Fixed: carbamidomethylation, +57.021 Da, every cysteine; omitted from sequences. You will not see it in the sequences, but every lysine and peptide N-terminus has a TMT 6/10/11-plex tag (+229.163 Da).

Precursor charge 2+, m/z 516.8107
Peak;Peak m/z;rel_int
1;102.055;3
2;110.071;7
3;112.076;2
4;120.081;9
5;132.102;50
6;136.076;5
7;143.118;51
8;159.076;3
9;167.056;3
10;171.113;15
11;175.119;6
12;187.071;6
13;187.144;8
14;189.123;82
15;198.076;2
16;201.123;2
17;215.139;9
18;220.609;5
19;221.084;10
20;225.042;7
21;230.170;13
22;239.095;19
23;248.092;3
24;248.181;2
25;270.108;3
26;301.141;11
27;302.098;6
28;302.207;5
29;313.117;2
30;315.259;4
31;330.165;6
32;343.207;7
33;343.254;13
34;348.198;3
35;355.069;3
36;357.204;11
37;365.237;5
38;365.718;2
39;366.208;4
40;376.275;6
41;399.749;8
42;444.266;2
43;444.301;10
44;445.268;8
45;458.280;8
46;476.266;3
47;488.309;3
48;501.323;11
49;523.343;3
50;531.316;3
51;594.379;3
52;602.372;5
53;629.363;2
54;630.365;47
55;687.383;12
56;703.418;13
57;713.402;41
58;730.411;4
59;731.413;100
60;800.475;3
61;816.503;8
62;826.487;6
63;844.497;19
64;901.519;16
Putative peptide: LTGETLGL
Assignment confidence: confident, 99%
Could also be: n/a
Formula: C43[13C]4H82N9[15N]O15; Intensity explained: 65%; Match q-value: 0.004; Observed mass: 1031.607 Da; Residues whose order the peaks leave open: none
Matched peaks:
102.055 → imm E
132.102 → y1
159.076 → int TG
171.113 → y2-H2O
187.071 → int GE
187.144 → int TL-CO
189.123 → y2
215.139 → int TL
230.170 → tag ion
302.207 → y3
315.259 → a1
343.254 → b1
444.301 → b2
501.323 → b3
602.372 → a4
630.365 → b4
703.418 → a5
713.402 → b5-H2O
731.413 → b5
816.503 → a6
826.487 → b6-H2O
844.497 → b6
901.519 → b7

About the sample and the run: Taxon: Oceanidesulfovibrio marinus. Conditions of this sample: run type: fraction series; strain: CS1; material: cells. The proteins had been digested by trypsin. The measurements used Q Exactive Plus as the mass spectrometer and HCD for fragmentation.